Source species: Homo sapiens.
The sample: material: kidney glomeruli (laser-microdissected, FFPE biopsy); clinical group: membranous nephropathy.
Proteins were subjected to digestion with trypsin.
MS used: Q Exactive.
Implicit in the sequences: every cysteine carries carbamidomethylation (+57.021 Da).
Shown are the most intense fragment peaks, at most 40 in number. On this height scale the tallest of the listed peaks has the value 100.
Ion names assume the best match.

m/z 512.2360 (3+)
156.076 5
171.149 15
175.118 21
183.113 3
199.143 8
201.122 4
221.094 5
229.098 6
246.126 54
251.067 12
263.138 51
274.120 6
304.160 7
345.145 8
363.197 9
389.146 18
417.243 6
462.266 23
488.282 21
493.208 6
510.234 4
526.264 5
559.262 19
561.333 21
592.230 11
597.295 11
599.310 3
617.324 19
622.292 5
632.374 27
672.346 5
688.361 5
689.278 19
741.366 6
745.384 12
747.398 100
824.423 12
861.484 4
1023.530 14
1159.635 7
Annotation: 175.12 y1 +R, 592.23 y4 +CCP, 689.28 y5 +P, 345.15 y5(2+), 559.26 b4, 672.35 b5 +I, 741.37 b6-18
Peptide call: CRIEISSPCCPR
Certainty: 90%
Alternatives: none found
PTMs: only the fixed ones
Calculated mass: 1533.6850 Da
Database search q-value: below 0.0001
Protein match: Keratinocyte proline-rich protein (KPRP, Q5T749)
Species: Homo sapiens
Order taken from the database: C1-E4, C9-P11